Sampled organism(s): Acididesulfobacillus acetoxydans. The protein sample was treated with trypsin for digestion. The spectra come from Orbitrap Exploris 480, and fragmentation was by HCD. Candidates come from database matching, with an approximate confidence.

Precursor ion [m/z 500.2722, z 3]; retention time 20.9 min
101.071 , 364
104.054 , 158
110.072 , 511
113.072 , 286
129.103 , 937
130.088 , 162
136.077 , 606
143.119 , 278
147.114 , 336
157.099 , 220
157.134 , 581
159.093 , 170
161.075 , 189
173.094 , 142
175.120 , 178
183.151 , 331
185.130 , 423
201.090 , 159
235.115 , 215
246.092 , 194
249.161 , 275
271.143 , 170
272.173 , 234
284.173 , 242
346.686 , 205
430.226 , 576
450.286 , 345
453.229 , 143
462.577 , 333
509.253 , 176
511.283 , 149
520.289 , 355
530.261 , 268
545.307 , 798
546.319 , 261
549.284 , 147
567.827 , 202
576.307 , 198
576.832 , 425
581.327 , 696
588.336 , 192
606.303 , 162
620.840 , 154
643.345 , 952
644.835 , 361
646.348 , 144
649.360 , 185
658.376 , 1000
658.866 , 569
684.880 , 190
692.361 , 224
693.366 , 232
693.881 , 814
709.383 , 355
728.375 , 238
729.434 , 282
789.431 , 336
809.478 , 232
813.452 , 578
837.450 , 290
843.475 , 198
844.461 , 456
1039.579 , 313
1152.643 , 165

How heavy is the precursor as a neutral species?
The m/z less the proton mass (1.00728), all multiplied by 3, is 1497.795 Da.

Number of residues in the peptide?
The peptide is 13 residues long.

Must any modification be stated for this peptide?
The answer is no.

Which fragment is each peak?
101.071 (Q immonium), 104.054 (M immonium), 110.072 (H immonium), 129.103 (y1-H2O+), 130.088 (y1-NH3+), 147.114 (y1+), 183.151 (a2+), 346.686 (y5-NH3++), 430.226 (y11+++), 450.286 (y3+), 462.577 (y12+++), 549.284 (b5+), 576.307 (y10++), 581.327 (y4+), 606.303 (internal PHNSLG), 644.835 (y11++), 692.361 (y5-NH3+), 693.366 (y12++), 709.383 (y5+), 837.450 (y7+)

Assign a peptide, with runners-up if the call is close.
LPHNSLGAQMFRK - 0.99